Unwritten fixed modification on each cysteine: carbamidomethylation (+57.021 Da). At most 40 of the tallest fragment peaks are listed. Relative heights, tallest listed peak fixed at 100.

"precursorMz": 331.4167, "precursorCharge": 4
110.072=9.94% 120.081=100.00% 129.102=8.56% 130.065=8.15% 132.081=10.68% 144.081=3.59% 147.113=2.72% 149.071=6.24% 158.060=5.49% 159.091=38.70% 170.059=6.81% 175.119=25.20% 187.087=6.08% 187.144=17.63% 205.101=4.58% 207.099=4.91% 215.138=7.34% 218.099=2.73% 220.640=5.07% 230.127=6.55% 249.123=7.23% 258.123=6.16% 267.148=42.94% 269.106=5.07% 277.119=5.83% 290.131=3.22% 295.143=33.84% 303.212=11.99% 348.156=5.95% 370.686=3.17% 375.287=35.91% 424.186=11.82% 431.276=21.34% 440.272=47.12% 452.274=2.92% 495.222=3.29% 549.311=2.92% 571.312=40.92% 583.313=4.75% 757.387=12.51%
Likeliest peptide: FFEAAWMHKR (99%)
Modified residues: none
Chemical formula: C63H87N17O13S
Precursor mass error: -1.0 ppm
Share of listed intensity explained: 72%
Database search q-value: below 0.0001
Protein: Xylosidase/arabinosidase (SMACR_06817, A0A8S8ZLJ4)
Location: 227-236
Species: Sordaria macrospora
Neutral mass: 1321.638 Da
Fragment ions:
imm. H 110.072
imm. F 120.081
imm. W 159.091
y1 175.119
y3++ 220.640
int(AW-CO) 230.127
int(FE-CO) 249.123
int(AW) 258.123
a2 267.148
int(MH) 269.106
int(FE) 277.119
b2 295.143
y2 303.212
int(FEA) 348.156
y5-NH3++ 370.686
b3 424.186
y3 440.272
b4 495.222
y4 571.312
y5 757.387

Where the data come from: Species sampled: Sordaria macrospora. The sample: strain: R19027 (wild type); genotype: wild type; genome: PRJNA391581; material: mycelium; time: 7 days; medium: BMM liquid medium; method: trypsin digestion, pH 8. Protease for the digest: trypsin.